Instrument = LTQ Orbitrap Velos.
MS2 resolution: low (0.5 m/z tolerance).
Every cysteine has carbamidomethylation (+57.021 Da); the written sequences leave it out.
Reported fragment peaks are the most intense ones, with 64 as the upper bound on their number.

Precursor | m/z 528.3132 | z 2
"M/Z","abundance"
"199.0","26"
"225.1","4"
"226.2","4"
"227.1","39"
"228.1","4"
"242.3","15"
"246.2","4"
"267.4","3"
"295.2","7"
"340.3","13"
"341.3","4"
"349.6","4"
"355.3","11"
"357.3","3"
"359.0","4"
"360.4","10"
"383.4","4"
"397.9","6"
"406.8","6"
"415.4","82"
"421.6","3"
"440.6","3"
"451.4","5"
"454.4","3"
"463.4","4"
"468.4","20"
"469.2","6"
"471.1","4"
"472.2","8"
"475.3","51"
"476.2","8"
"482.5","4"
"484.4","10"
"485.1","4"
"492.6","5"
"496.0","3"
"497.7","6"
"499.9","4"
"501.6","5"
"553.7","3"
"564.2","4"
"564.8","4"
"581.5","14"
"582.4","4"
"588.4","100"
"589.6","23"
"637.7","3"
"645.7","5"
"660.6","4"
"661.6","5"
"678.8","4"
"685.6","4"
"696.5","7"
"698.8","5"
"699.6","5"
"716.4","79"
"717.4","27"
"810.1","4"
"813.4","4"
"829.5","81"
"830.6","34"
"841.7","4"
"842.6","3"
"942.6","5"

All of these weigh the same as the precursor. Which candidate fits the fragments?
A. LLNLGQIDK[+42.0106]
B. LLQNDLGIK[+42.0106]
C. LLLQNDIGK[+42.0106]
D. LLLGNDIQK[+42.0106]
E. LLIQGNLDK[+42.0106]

LLLQNDIGK[+42.0106] (C). Matches (b and y ions) = 7 for A, 8 for B, 13 for C, 8 for D and 10 for E.

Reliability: 0.99
Interpreted peaks: b2 227.1, y2 246.2, b3 340.3, y7^2 415.4, b4-17 451.4, b4 468.4, b4 M+1 469.2, b5 582.4, y5 588.4, y6 716.4, y6 M+1 717.4, y7 829.5, y7 M+1 830.6, y8 942.6